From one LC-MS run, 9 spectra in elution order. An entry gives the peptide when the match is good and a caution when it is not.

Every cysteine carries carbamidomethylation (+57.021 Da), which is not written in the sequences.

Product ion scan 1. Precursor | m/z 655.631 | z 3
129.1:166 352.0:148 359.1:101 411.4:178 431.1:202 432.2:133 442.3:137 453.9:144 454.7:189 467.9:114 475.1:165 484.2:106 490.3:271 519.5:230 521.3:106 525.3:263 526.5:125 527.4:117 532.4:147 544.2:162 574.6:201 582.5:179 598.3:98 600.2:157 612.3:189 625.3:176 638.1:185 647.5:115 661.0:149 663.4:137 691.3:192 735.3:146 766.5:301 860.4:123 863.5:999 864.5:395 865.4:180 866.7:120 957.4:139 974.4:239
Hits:
* [Carbamyl]-REDCSPADKPYIDEAR, long shot, 30%
What each peak is:
490.3 → y4
600.2 → b10²⁺
638.1 → y11²⁺
691.3 → b5
766.5 → y6
860.4 → b14²⁺
863.5 → y7
864.5 → y7 iso1
957.4 → b8-NH3
974.4 → b8

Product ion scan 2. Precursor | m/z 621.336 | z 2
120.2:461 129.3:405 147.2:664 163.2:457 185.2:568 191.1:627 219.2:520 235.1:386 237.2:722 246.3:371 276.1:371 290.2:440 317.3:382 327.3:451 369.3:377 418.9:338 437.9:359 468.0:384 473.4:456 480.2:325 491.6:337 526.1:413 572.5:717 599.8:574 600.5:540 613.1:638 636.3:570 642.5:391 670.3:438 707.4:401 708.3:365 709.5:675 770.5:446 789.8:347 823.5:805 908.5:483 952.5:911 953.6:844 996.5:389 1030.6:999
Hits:
* [Carbamyl]-FVENHVGVAVK, very likely, 90%
What each peak is:
120.2 → imm(F)
147.2 → y1
163.2 → a1
191.1 → b1
237.2 → y5²⁺
246.3 → y2
290.2 → b2
317.3 → y3
473.4 → y5
572.5 → y6
670.3 → b5
709.5 → y7
823.5 → y8
952.5 → y9
996.5 → b9

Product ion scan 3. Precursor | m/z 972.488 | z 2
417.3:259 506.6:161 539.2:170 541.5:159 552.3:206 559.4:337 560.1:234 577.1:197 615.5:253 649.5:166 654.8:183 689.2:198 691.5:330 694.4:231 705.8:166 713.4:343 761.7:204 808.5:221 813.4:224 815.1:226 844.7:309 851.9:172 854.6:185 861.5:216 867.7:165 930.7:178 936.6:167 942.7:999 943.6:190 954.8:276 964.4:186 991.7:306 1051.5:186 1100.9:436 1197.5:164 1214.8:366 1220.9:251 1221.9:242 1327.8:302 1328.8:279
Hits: none found

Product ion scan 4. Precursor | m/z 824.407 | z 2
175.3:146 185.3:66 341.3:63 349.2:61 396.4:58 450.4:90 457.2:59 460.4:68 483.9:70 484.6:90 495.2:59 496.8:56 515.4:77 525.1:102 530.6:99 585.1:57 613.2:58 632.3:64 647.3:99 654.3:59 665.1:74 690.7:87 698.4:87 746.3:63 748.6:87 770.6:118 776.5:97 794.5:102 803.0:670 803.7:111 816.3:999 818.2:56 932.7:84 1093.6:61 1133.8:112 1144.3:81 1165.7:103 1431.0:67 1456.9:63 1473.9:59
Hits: no reliable match

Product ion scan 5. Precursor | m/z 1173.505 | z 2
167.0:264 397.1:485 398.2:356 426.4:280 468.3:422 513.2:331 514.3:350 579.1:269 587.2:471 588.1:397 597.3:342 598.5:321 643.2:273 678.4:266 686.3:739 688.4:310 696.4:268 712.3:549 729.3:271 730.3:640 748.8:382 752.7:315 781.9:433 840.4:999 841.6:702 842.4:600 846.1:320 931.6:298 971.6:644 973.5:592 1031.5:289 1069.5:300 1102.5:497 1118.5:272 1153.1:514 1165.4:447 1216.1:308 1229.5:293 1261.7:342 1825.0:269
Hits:
* [Carbamyl]-ASSHSTDLMEAMAMGSVEASYK, long shot, 30%
What each peak is:
397.1 → y3
426.4 → b4
468.3 → y4
513.2 → b5
579.1 → y5-H2O or y11-NH3²⁺
587.2 → y11²⁺ or b11²⁺
597.3 → y5
678.4 → y6-H2O or y13-H2O²⁺
688.4 → b13²⁺
696.4 → y6
729.3 → b7
752.7 → y14²⁺
840.4 → y8
842.4 → b8
971.6 → y9
973.5 → b9
1102.5 → b10
1165.4 → p-NH3²⁺

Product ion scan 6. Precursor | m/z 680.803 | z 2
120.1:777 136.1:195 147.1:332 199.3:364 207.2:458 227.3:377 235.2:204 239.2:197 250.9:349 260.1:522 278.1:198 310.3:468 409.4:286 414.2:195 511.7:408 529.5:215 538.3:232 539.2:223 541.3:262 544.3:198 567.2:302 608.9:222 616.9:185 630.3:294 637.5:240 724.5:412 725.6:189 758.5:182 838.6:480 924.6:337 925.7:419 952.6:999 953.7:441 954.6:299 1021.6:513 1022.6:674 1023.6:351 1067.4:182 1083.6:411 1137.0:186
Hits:
* [Carbamyl]-SFMNNWEVYK, very likely, 85%
What each peak is:
120.1 → imm(F)
136.1 → imm(Y)
147.1 → y1
278.1 → b2
310.3 → y2
409.4 → y3 or b3
538.3 → y4
637.5 → b5
724.5 → y5
725.6 → y5 iso1
838.6 → y6
952.6 → y7
953.7 → y7 iso1
1083.6 → y8

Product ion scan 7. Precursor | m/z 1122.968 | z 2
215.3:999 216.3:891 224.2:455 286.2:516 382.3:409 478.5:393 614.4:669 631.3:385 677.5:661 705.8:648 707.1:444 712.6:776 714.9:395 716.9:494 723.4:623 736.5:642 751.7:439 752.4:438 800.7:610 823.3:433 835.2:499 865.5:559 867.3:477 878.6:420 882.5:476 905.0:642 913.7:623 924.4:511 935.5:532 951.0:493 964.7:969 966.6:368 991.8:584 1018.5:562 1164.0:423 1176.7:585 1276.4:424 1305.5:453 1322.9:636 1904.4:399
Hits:
* [Carbamyl]-ATFDEEEGRDEYDEVAMPV, toss-up, 40%
What each peak is:
215.3 → y2
478.5 → b4
736.5 → b6
865.5 → b7

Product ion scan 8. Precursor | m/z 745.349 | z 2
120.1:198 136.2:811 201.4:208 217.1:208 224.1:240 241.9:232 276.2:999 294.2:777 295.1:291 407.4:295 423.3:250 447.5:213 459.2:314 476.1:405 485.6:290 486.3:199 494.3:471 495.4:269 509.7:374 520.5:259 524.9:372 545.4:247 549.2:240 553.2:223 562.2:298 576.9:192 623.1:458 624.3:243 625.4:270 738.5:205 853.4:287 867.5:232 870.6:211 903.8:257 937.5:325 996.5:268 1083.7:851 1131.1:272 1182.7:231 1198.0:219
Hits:
* [Carbamyl]-SYLSEEMIAEFK, very likely, 85%
What each peak is:
120.1 → imm(F)
136.2 → imm(Y)
276.2 → b2-H2O or y2-H2O
294.2 → b2 or y2
407.4 → b3
423.3 → y3
494.3 → y4 or b4
738.5 → y6
867.5 → y7
996.5 → y8
1083.7 → y9

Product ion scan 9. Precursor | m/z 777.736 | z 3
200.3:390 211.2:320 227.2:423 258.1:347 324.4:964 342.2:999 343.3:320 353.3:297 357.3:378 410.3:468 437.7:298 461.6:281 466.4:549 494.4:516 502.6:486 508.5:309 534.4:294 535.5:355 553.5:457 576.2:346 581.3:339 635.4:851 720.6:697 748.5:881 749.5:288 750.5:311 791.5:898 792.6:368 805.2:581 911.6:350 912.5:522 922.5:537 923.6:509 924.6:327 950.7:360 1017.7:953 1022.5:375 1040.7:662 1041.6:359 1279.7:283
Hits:
* [Carbamyl]-VPLILGSPEDVQEYLTCVQK, long shot, 35%
What each peak is:
353.3 → b3
466.4 → b4
534.4 → y4
635.4 → y5
748.5 → y6
749.5 → y6 iso1
805.2 → y13²⁺
911.6 → y7
1040.7 → y8
1041.6 → y8 iso1

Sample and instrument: The biological source of the sample is Homo sapiens. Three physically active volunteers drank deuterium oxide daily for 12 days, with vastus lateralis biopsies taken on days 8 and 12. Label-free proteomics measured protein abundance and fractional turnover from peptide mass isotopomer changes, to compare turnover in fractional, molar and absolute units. Recorded for this sample: material: vastus lateralis muscle; clinical group: healthy, physically active; treatment: daily deuterium oxide (D2O) intake; time: day 8 of D2O intake. The sample was digested using trypsin. The instrument in this experiment was Q Exactive HF; ions were fragmented by HCD. Low-resolution MS/MS; allow 0.5 m/z on fragment masses.